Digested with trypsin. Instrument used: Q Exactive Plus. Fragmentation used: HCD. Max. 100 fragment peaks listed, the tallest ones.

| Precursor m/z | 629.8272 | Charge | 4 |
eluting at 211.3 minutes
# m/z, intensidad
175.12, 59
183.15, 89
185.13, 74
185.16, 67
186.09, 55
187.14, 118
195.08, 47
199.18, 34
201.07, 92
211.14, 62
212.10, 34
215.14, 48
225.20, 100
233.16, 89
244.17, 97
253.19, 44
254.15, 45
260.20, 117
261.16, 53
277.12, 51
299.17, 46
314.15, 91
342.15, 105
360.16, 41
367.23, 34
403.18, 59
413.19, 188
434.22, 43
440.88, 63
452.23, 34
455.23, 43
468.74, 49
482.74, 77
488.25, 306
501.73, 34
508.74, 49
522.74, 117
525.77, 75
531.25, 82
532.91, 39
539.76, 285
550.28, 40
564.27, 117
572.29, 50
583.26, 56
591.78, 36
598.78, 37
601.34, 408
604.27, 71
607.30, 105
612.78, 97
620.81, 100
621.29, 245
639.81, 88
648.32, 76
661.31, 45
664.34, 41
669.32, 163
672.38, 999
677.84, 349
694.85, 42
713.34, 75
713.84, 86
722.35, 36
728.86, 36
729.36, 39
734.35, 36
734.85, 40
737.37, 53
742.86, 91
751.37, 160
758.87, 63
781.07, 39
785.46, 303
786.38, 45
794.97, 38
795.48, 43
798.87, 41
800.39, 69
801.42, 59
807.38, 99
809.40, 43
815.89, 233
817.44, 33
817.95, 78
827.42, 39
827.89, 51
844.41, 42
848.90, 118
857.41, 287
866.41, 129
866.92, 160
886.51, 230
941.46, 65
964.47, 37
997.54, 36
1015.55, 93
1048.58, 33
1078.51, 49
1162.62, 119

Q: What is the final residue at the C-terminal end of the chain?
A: K, lysine.

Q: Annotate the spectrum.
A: {"185.13": "internal LA", "187.14": "internal TL-CO", "195.08": "b2-NH3", "212.10": "b2", "215.14": "internal TL", "233.16": "internal LF-CO", "260.20": "y2", "261.16": "internal LF", "277.12": "internal FE", "314.15": "internal LC[Nethylmaleimide]-CO", "342.15": "internal LC[Nethylmaleimide]", "413.19": "internal ALC[Nethylmaleimide]", "452.23": "b11^3", "455.23": "b4", "488.25": "y3", "531.25": "b9-NH3^2", "539.76": "b9^2", "601.34": "y4", "612.78": "b10-NH3^2", "621.29": "b10^2", "669.32": "b11-NH3^2", "672.38": "y5", "677.84": "b11^2", "742.86": "b12-NH3^2", "751.37": "b12^2", "785.46": "y6", "801.42": "y19^3", "807.38": "b13-NH3^2", "809.40": "b7-H2O", "815.89": "b13^2", "827.42": "b7", "857.41": "b14-H2O^2", "866.41": "b14^2", "866.92": "b14^2 isotope", "886.51": "y7", "941.46": "b8", "997.54": "y8-H2O", "1015.55": "y8", "1078.51": "b9", "1162.62": "y9"}

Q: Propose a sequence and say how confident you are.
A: NPSRPQFNHYLFETLALC[Nethylmaleimide]IK
Est. probability: 0.99

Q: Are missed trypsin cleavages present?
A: Zero.